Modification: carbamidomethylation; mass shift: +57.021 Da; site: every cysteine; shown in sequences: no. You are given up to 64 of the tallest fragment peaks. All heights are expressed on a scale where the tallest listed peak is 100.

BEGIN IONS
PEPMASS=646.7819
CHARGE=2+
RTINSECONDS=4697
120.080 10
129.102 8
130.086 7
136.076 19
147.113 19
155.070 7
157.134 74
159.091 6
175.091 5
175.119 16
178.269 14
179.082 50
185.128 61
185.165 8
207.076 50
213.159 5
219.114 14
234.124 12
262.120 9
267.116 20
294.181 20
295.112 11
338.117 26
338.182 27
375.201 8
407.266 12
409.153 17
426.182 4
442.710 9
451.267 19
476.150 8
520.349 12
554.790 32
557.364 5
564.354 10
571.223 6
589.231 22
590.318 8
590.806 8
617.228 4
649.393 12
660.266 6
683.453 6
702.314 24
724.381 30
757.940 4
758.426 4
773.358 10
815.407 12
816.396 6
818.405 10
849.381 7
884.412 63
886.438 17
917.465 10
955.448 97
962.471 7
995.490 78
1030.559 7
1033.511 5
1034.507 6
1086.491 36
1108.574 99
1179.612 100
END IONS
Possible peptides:
* (+43.01)-YMACCLLYR 0.90
Modifications: carbamylation on the N-terminus | Calculated mass: 1291.5512 Da | Error: -1.5 ppm | Explained intensity: 35% | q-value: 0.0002 | Order taken from the database: none
Identified fragments:
136.076,Imm-Y
175.119,y1
179.082,a1
207.076,b1
338.117,b2
338.182,y2
409.153,b3
442.710,y6^2
451.267,y3
564.354,y4
724.381,y5
884.412,y6
955.448,y7
1086.491,y8

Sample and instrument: Source species: Mus musculus. Sample conditions: material: kidney; time: adult; extract: 80S ribosome (monosome) proteins. Enzyme used for proteolysis: trypsin. MS instrument: Orbitrap Fusion Lumos | fragmentation: HCD.